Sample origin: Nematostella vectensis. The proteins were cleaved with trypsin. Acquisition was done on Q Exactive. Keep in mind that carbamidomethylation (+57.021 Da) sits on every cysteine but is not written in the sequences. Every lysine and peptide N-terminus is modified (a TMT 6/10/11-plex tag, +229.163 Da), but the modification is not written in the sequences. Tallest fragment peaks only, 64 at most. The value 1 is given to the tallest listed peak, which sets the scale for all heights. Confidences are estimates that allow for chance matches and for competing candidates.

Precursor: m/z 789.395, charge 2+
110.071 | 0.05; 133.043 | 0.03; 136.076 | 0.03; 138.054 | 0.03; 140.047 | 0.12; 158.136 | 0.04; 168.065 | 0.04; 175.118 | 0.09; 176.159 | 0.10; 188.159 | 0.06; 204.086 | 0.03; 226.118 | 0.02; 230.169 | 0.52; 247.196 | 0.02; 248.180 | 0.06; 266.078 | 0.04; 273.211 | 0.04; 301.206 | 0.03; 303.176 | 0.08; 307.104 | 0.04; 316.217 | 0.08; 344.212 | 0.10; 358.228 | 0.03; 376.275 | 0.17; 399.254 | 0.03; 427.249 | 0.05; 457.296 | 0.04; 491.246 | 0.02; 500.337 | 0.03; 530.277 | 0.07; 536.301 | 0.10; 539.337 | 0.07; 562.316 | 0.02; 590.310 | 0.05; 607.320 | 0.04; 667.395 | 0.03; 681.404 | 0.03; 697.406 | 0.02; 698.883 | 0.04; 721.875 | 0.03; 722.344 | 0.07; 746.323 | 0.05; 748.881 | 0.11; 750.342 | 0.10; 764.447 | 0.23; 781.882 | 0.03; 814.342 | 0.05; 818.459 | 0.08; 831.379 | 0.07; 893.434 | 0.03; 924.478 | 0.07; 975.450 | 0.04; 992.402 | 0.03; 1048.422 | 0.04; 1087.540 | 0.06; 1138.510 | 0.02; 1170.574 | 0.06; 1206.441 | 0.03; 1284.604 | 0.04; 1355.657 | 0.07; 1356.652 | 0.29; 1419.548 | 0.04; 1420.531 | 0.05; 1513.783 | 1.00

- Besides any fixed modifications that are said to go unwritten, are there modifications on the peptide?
  Yes, it has oxidation on M2.

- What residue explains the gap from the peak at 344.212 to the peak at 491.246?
  Observed difference: 147.034. Matching residue: methionine (M) with oxidation. Residue mass: 147.035.

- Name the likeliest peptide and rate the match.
  NM(+15.99)YCPQYK (99%)

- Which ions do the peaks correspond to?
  {"y1 +K": 376.275, "y2 +Y": 539.337, "y3 +Q": 667.395, "y4 +P": 764.447, "y5 +C": 924.478, "y6 +Y": 1087.540, "b1 +N": 344.212, "b2 +M(+15.99)": 491.246, "b4 +YC": 814.342, "y7-64": 1170.574, "b2-64": 427.249, "b3-64": 590.310, "b4-64": 750.342, "b6-64": 975.450, "b7-64": 1138.510, "a1": 316.217, "immonium C(cam)": 133.043, "immonium Y": 136.076, "cleaved tag": 230.169}

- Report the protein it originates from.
  Peptidase S1 domain-containing protein (NEMVEDRAFT_v1g1857, A7RMG1), residues 7 to 14.

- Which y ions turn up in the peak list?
  y1, y2, y3, y4, y5 and y6.

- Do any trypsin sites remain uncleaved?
  Zero missed sites.

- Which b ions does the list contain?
  b1, b2 and b4.